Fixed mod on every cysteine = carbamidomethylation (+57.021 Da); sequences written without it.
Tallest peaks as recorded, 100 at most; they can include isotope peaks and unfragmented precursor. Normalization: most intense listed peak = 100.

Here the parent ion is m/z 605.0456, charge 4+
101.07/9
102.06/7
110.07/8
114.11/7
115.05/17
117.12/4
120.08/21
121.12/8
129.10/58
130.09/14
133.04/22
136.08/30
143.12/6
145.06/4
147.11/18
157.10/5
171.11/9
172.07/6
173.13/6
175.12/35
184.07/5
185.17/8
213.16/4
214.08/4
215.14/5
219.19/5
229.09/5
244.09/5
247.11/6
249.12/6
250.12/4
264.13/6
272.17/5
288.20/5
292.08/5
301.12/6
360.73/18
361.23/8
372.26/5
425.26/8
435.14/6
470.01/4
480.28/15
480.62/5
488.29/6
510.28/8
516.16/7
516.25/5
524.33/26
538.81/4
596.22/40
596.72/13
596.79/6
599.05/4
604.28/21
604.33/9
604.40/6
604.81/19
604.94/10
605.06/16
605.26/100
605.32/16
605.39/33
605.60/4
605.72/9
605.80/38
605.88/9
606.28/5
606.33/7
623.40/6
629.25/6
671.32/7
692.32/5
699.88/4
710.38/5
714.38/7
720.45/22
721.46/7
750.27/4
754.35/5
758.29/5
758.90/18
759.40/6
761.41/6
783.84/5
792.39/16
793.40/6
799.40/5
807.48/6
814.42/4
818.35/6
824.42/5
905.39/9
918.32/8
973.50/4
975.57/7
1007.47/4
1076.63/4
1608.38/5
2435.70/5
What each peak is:
mz,ion
175.12,y1
288.20,y2
425.26,y3
524.33,y4
623.40,y5
720.45,y6
360.73,y6^2
807.48,y7
975.57,y9
488.29,y9^2
1076.63,y10
538.81,y10^2
480.28,y13^3
973.50,y17^2
115.05,b2
172.07,b3
229.09,b4
244.09,int. GGE
301.12,int. GEN
102.06,immonium E
110.07,immonium H
136.08,immonium Y
361.23,y6^2 isotope
480.62,y13^3 isotope
721.46,y6 isotope
Matches: {"GGGGGGENYDDPHKTPASPVVHIR": 0.99}
Modifications: none | Formula: C103H157N33O35 | Precursor error: +0.5 ppm | Residues the ladder does not order: G5-E7, N8-D11, P12-K14, P16-A17

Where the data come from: The specimen is from Homo sapiens. The sample: material: kidney tissue; method: LC-MS/MS, Q Exactive HF. Fragmentation by HCD.